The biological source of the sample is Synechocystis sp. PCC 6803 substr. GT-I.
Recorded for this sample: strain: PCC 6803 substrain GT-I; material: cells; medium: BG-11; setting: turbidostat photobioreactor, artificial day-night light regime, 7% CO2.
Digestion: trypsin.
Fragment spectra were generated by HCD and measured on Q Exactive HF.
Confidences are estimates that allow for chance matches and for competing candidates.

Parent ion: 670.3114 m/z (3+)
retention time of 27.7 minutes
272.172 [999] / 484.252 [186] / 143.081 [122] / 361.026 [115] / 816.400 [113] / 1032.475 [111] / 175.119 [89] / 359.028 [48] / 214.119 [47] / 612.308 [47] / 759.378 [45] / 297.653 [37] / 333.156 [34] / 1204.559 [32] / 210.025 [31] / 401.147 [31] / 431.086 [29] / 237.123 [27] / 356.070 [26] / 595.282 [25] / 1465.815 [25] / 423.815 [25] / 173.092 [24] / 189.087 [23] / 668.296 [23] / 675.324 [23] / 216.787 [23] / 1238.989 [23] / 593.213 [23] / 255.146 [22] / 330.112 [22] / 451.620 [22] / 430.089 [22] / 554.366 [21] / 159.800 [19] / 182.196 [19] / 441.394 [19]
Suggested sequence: AAATSTNTSTASEGFQPDPR
Match probability: 99%
Modified residues: none
Error: -0.5 ppm
Bonds covered: 10 of 19
Source protein: RNA-binding protein (slr0193, Q55765)
Residues: 116-135
Species: Synechocystis sp.
Observed mass: 2007.912 Da
Order not shown by the fragments: T4-S9, T10-A11, S12-E13, P17-D18
Fragment ions:
272.17 → y2
484.25 → y4
143.08 → b2
816.40 → y7
1032.48 → y9
175.12 → y1
214.12 → b3
612.31 → y5
759.38 → y6
297.65 → y5-18(2+)
333.16 → int. GFQ
1204.56 → y11
595.28 → y5-17
173.09 → int. AT
189.09 → int. TS
255.15 → y2-17